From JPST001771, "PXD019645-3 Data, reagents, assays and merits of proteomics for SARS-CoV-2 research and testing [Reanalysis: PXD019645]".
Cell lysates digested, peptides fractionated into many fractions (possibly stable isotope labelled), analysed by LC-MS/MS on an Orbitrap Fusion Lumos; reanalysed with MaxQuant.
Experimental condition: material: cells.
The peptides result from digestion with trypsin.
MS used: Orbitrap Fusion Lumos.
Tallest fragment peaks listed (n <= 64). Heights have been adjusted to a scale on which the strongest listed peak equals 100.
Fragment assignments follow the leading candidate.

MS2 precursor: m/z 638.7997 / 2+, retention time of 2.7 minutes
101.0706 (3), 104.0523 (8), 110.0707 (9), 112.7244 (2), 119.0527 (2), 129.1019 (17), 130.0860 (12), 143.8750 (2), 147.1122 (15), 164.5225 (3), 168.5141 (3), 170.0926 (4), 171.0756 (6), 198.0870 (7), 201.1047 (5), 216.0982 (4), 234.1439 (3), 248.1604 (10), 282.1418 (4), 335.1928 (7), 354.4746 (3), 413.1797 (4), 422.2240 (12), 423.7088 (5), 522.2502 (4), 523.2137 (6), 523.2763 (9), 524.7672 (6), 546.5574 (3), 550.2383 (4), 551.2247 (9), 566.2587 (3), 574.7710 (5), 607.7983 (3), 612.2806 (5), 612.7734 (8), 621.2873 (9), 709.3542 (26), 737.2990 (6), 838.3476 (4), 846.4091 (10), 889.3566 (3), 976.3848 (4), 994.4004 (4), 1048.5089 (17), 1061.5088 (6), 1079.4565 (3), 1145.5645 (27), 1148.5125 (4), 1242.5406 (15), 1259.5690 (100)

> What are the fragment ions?
147.1122 y(1)+
248.1604 y(2)+
335.1928 y(3)+
422.2240 y(4)+
523.2763 y(5)+
709.3542 y(6)+
846.4091 y(7)+
423.7088 y(7)++
1061.5088 y(9)+
574.7710 y(10)++
216.0982 b(2)+
129.1019 y(1)-H2O+
130.0860 y(1)-NH3+
522.2502 y(9)-H2O++
566.2587 y(10)-NH3++
198.0870 b(2)-H2O+
413.1797 b(4)-H2O+
550.2383 b(5)-H2O+
551.2247 b(5)-NH3+
737.2990 b(6)-NH3+
838.3476 b(7)-NH3+
101.0706 a(1)+
110.0707 imm(H)

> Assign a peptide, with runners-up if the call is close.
{"QSTNHWTSSTK": "high, 99%"}

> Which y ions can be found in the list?
y1, y2, y3, y4, y5, y6, y7, y9 and y10.

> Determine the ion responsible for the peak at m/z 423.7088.
m/z 423.7088 is due to y(7)++, that is, the last 7 residues (HWTSSTK), charge 2+.

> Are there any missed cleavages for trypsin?
Missed cleavages: none.

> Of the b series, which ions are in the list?
b2.